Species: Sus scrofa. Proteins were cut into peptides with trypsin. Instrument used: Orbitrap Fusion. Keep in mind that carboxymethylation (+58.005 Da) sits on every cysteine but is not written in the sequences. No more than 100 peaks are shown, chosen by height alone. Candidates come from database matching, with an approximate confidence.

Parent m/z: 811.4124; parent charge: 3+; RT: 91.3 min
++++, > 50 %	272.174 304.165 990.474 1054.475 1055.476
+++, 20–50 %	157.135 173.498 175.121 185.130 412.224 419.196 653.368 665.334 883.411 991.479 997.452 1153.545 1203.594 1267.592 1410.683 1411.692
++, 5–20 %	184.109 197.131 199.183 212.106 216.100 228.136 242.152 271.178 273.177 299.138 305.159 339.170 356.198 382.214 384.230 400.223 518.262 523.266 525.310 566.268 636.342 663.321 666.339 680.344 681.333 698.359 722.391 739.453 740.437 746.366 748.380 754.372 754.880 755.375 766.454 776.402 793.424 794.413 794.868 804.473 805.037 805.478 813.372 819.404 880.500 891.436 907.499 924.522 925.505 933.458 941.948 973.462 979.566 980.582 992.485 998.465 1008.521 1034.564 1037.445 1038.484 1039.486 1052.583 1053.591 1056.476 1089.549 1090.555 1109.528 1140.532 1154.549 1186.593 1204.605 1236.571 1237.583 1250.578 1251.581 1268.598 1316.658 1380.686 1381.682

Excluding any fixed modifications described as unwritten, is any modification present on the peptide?
Yes, it has oxidation on M17.

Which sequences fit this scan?
ALSQPSNLLQLNVGNAM(+15.99)FVDER
ID confidence: 99%
Close rivals: -

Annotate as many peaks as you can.
a2 (157.135), y1 (175.121), b2 (185.130), internal PSN (299.138), y2 (304.165), internal QLN (356.198), b4-H2O (382.214), internal LNVG (384.230), b4 (400.223), internal PSNL (412.224), y3 (419.196), y4 (518.262), internal PSNLL (525.310), internal PSNLLQ (653.368), y5 (665.334), y5 M+1 (666.339), b7-H2O (680.344), b7-NH3 (681.333), b7 (698.359), y13-NH3++ (746.366), y13++ (754.880), y13++ M+1 (755.375), b8-H2O (793.424), b8-NH3 (794.413), y7-CH4SO (819.404), y7 (883.411), b9-NH3 (907.499), b9 (924.522), y8-CH4SO (933.458), y9-CH4SO (990.474), y9-CH4SO M+1 (991.479), y9-CH4SO M+2 (992.485), y8 (997.452), b10-H2O (1034.564), y9-NH3 (1037.445), b10 (1052.583), b10 M+1 (1053.591), y9 (1054.475), y9 M+1 (1055.476), y9 M+2 (1056.476), y10-CH4SO (1089.549), y10-CH4SO M+1 (1090.555), y10 (1153.545), y10 M+1 (1154.549), y11-CH4SO (1203.594), y11-CH4SO M+1 (1204.605), y11 (1267.592), y11 M+1 (1268.598), y12 (1380.686), y12 M+1 (1381.682)